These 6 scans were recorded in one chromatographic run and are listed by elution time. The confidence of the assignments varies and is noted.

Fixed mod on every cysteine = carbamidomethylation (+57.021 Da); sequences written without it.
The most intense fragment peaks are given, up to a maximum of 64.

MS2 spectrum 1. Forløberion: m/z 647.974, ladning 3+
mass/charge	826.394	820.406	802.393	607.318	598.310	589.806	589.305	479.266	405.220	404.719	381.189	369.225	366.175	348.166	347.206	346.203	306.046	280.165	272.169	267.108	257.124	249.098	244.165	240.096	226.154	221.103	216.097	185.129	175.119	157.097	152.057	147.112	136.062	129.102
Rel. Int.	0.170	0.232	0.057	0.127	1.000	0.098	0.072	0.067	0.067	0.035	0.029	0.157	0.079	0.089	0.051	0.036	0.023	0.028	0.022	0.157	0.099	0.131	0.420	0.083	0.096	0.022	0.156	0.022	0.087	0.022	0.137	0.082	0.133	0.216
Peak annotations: [(147.11, "y1 +K"), (244.17, "y2 +P"), (267.11, "b2 +EH"), (366.18, "b3 +V"), (607.32, "b5 +LQ"), (129.10, "y1-H2O"), (226.15, "y2-H2O"), (249.10, "b2-H2O"), (348.17, "b3-H2O"), (589.31, "b5-H2O"), (381.19, "internal HKD")]
Peptide call: EHVLQSSLS[Phospho]QEHKDPK
Reliability: 35%
Lower-ranked matches: EHVLQSS[Phospho]LSQEHKDPK (prob. 35%); EHVLQS[Phospho]SLSQEHKDPK (prob. 20%)
From protein: DNA-binding protein RFX5 (RFX5, P48382); Position in protein: 597-612; Protein's organism: Homo sapiens; Measured neutral mass: 1940.900 Da

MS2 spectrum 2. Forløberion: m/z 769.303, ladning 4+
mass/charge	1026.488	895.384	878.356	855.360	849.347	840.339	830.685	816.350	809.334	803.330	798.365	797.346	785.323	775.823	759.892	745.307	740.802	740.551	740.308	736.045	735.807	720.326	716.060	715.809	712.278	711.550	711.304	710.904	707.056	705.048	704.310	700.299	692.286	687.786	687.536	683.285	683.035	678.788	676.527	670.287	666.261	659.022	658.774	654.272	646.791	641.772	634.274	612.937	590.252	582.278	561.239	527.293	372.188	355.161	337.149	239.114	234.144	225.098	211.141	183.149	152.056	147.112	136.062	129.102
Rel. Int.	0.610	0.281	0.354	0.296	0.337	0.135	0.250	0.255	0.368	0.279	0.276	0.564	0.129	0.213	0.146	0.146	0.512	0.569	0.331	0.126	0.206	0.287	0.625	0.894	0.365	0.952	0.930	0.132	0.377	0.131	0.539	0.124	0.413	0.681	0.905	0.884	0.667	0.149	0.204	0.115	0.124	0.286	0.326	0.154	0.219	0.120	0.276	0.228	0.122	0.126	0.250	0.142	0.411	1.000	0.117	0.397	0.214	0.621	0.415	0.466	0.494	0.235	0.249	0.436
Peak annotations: [(147.11, "y1 +K"), (234.14, "y2 +S"), (211.14, "b2 +LP"), (798.37, "b7"), (1026.49, "b9 +ID"), (582.28, "b10²⁺ +H"), (646.79, "b11²⁺ +E"), (704.31, "b12²⁺ +D"), (797.35, "b14²⁺ +AD"), (612.94, "b16³⁺ +KD"), (129.10, "y1-H2O"), (692.29, "y12-H3PO4²⁺"), (183.15, "a2")]
Peptide call: LPSHSFEIDHEDADKDEDTTS[Phospho]HSS[Phospho]SK
Reliability: 15%
Lower-ranked matches: LPSHSFEIDHEDADKDEDTTSHS[Phospho]S[Phospho]SK (prob. 10%); LPSHSFEIDHEDADKDEDTTS[Phospho]HS[Phospho]SSK (prob. 10%); LPSHSFEIDHEDADKDEDTT[Phospho]SHSS[Phospho]SK (prob. 10%); anything else (prob. 55%)
Measured neutral mass: 3073.183 Da

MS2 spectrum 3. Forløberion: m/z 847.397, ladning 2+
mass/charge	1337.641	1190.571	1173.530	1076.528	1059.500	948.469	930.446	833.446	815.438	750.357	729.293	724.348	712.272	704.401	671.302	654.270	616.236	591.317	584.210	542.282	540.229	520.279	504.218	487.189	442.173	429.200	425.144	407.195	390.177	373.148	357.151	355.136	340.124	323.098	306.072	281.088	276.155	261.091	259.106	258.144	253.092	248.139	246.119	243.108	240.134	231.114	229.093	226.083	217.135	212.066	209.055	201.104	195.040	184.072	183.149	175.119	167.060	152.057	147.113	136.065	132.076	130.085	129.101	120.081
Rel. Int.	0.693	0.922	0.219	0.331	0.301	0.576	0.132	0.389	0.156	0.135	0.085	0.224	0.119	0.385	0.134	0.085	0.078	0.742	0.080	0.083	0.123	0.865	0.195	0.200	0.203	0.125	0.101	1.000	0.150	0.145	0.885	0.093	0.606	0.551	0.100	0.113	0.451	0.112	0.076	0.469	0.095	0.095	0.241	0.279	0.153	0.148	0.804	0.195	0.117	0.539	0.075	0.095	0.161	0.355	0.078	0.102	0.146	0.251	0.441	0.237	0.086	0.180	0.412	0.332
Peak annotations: [(147.11, "y1 +K"), (276.16, "y2 +E"), (407.20, "y3 +M"), (520.28, "y4 +L"), (591.32, "y5 +A"), (704.40, "y6 +L"), (833.45, "y7 +E"), (948.47, "y8 +D"), (1076.53, "y9 +Q"), (1190.57, "y10 +N"), (1337.64, "y11 +F"), (229.09, "b2 +NN"), (357.15, "b3 +Q"), (504.22, "b4 +F"), (129.10, "y1-H2O"), (130.09, "y1-NH3"), (258.14, "y2-H2O"), (815.44, "y7-H2O"), (1059.50, "y9-NH3"), (724.35, "y12-H2O²⁺"), (212.07, "b2-NH3"), (340.12, "b3-NH3"), (487.19, "b4-NH3"), (729.29, "b6-NH3"), (243.11, "internal NQ"), (261.09, "internal ME"), (390.18, "internal NQF"), (429.20, "internal DELA"), (120.08, "imm. F")]
Peptide call: NNQFNQDELALMEK
Reliability: 99%
Modifications: none; Bonds covered: 12 of 13; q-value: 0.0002; From protein: Tumor necrosis factor alpha-induced protein 8 (TNFAIP8, O95379); Position in protein: 88-101; Protein's organism: Homo sapiens; Measured neutral mass: 1692.779 Da

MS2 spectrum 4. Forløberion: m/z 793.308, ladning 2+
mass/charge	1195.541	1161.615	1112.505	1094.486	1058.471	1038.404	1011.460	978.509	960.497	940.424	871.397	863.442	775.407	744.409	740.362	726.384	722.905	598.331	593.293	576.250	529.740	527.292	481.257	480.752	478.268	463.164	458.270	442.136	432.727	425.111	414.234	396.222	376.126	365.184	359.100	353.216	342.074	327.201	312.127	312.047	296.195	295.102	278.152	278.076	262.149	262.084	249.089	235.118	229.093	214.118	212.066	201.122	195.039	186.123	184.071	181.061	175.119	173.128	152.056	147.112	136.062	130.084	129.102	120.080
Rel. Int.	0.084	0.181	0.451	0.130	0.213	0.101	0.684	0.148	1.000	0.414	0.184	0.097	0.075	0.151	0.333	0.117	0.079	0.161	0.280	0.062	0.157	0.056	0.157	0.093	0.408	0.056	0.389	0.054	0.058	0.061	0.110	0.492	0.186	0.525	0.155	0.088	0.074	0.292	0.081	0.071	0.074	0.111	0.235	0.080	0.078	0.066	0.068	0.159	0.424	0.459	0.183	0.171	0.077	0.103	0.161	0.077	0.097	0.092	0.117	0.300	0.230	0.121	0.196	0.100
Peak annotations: [(147.11, "y1 +K"), (278.15, "y2 +M"), (365.18, "y3 +S"), (478.27, "y4 +L"), (593.29, "y5 +D"), (740.36, "y6 +F"), (871.40, "y7 +M"), (1038.40, "y8 +S[Phospho]"), (229.09, "b2 +NN"), (376.13, "b3 +M[Oxidation]"), (129.10, "y1-H2O"), (130.08, "y1-NH3"), (940.42, "y8-H3PO4"), (1011.46, "y9-H3PO4"), (1112.51, "y10-H3PO4"), (212.07, "b2-NH3"), (312.13, "b3-CH4SO"), (359.10, "b3-NH3"), (173.13, "internal LS-CO"), (201.12, "internal LS"), (249.09, "internal M[Oxidation]T"), (262.08, "internal NM[Oxidation]"), (120.08, "imm. F")]
Peptide call: NNM[Oxidation]TAS[Phospho]MFDLSMK
Reliability: 99%
Modifications: oxidation on M3 and phosphorylation on S6; Bonds covered: 10 of 12; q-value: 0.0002; Measured neutral mass: 1584.601 Da

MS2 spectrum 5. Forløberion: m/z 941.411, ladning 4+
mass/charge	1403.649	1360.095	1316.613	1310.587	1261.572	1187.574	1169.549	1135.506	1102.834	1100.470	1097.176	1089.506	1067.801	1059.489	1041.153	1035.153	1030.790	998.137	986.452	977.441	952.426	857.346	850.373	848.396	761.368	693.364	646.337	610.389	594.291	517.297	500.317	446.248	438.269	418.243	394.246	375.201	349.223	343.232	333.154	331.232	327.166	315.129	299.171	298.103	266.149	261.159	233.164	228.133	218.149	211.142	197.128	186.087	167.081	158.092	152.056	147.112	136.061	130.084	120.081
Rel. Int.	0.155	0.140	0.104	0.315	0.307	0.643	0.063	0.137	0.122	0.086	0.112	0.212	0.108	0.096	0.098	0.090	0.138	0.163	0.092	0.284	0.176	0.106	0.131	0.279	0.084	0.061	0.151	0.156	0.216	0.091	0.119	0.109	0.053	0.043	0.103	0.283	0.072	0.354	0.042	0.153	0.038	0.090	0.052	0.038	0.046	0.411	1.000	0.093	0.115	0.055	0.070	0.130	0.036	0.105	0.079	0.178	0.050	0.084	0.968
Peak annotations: [(147.11, "y1 +K"), (218.15, "y2 +A"), (331.23, "y3 +L"), (517.30, "y5 +AD"), (646.34, "y6 +E"), (761.37, "y7 +D"), (848.40, "y8 +S"), (977.44, "y9 +E"), (1187.57, "y11 +PL"), (594.29, "y11²⁺"), (1316.61, "y12 +E"), (1403.65, "y13 +S"), (261.16, "b2 +FL"), (375.20, "b3 +N"), (130.08, "y1-NH3"), (1360.10, "y24-H3PO4²⁺"), (233.16, "a2"), (158.09, "internal NA-CO"), (186.09, "internal NA"), (211.14, "internal PL"), (228.13, "internal LN"), (299.17, "internal LNA"), (315.13, "internal NAE"), (120.08, "imm. F")]
Peptide call: FLNAEGSGGIVGHDEIS[Phospho]RCS[Phospho]LSEPLESDEADLAK
Reliability: 60%
Lower-ranked matches: FLNAEGS[Phospho]GGIVGHDEIS[Phospho]RCSLSEPLESDEADLAK (prob. 15%); FLNAEGS[Phospho]GGIVGHDEISRCS[Phospho]LSEPLESDEADLAK (prob. 10%); anything else (prob. 15%)
From protein: Centromere protein C (CENPC, Q03188); Position in protein: 594-627; Protein's organism: Homo sapiens; Measured neutral mass: 3761.615 Da

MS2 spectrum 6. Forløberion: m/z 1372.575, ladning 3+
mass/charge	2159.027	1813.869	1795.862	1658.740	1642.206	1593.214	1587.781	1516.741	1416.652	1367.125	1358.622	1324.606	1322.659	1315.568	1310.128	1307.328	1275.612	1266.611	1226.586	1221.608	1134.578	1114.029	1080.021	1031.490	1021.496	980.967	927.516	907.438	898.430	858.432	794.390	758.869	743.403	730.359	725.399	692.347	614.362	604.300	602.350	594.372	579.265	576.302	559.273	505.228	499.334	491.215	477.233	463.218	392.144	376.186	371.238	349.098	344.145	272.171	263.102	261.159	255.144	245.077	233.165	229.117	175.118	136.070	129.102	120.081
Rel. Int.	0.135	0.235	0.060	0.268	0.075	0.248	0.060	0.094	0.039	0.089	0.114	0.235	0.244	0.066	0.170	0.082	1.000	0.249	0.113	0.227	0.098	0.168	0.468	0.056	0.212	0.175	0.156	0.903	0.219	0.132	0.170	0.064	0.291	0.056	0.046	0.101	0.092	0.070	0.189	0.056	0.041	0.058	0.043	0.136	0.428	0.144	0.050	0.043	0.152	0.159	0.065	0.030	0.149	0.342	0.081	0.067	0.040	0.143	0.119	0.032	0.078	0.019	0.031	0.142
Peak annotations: [(175.12, "y1 +R"), (272.17, "y2 +P"), (371.24, "y3 +V"), (499.33, "y4 +K"), (614.36, "y5 +D"), (743.40, "y6 +E"), (858.43, "y7 +D"), (1021.50, "y8 +Y"), (1134.58, "y9 +L"), (1221.61, "y10 +S"), (1322.66, "y11 +T"), (730.36, "y12²⁺ +H"), (1516.74, "y13 +G"), (758.87, "y13²⁺"), (1587.78, "y14 +A"), (794.39, "y14²⁺"), (1813.87, "y16 +PE"), (907.44, "y16²⁺"), (980.97, "y17²⁺ +F"), (1031.49, "y18²⁺ +T"), (2159.03, "y19 +P"), (1080.02, "y19²⁺"), (1324.61, "y23²⁺"), (261.16, "b2 +IF"), (376.19, "b3 +D"), (505.23, "b4 +E"), (604.30, "b5 +V"), (255.14, "y2-NH3"), (725.40, "y6-H2O"), (559.27, "y9-NH3²⁺"), (1795.86, "y16-H2O"), (898.43, "y16-H2O²⁺"), (1275.61, "y23-H3PO4²⁺"), (1642.21, "y29-H3PO4²⁺"), (233.17, "a2"), (477.23, "a4"), (576.30, "a5"), (229.12, "internal EV"), (245.08, "internal DE"), (263.10, "internal FD"), (344.15, "internal DEV"), (349.10, "internal MGC"), (392.14, "internal FDE"), (491.22, "internal FDEV"), (120.08, "imm. F")]
Peptide call: IFDEVMGCFSDS[Phospho]PPQS[Phospho]PTFPEAGHTSLYDEDKVPR
Reliability: 75%
Lower-ranked matches: IFDEVMGCFS[Phospho]DSPPQS[Phospho]PTFPEAGHTSLYDEDKVPR (prob. 20%)
From protein: Acetyl-CoA carboxylase 1 (ACACA, Q13085); Position in protein: 1248-1282; Protein's organism: Homo sapiens; Measured neutral mass: 4114.703 Da

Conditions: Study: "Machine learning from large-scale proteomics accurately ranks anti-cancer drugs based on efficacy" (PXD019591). Sample organism: Homo sapiens. The enzyme used for digestion was trypsin. MS used: Q Exactive Plus.